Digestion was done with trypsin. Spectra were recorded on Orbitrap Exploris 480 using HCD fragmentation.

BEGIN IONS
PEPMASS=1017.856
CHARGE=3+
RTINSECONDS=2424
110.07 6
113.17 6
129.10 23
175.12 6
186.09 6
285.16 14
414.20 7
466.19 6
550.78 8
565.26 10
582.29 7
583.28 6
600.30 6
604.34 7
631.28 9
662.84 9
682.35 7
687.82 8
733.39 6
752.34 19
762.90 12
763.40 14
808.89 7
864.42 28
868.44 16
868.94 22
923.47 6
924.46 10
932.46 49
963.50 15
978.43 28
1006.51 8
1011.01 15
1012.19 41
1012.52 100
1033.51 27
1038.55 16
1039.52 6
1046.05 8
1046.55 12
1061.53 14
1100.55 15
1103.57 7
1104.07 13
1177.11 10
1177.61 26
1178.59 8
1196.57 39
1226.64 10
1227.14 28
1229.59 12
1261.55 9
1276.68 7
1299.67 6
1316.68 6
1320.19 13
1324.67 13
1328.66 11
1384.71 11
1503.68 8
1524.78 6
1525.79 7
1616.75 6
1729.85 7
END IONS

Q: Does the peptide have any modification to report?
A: The answer is no.

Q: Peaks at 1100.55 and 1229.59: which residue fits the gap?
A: The step is 129.04; glutamate (E) has residue mass 129.04 and matches it.

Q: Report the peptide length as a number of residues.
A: 28 residues in total.

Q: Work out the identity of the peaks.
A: y_1 +R = 175.12; y_6 = 604.34; y_7 +E = 733.39; y_8 +M = 864.42; y_9 +V = 963.50; y_10 +H = 1100.55; y_10++ = 550.78; y_11 +E = 1229.59; y_12 +V = 1328.66; y_14 +PV = 1524.78; y_14++ = 762.90; y_16++ +PN = 868.44; y_19++ +KVQ = 1046.05; y_20++ +D = 1103.57; y_21++ +F = 1177.11; y_22++ +V = 1226.64; b_2 +QG = 186.09; b_3 +V = 285.16; b_4 +E = 414.20; b_6 +SV = 600.30; b_12 = 1316.68; y_17-H2O++ = 923.47; b_6-H2O = 582.29; b_12-NH3 = 1299.67; imm(H) = 110.07; y_14++ iso1 = 763.40; y_16++ iso1 = 868.94; y_19++ iso1 = 1046.55; y_20++ iso1 = 1104.07; y_21++ iso1 = 1177.61; y_22++ iso1 = 1227.14; y_14 iso1 = 1525.79

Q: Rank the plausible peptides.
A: QGVESVVFDKVQPNPVVEHVMEASSLAR
Assignment confidence: 99%

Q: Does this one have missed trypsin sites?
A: 1, after K10.

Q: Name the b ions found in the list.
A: b2, b3, b4, b6 and b12.

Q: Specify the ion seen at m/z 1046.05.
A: Ion: y_19++. m/z: 1046.05. Corresponds to the last 19 residues (KVQPNPVVEHVMEASSLAR), charge 2+.

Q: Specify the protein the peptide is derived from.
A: Iron-containing alcohol dehydrogenase (Amuc_1911, B2UNK9), residues 58 to 85.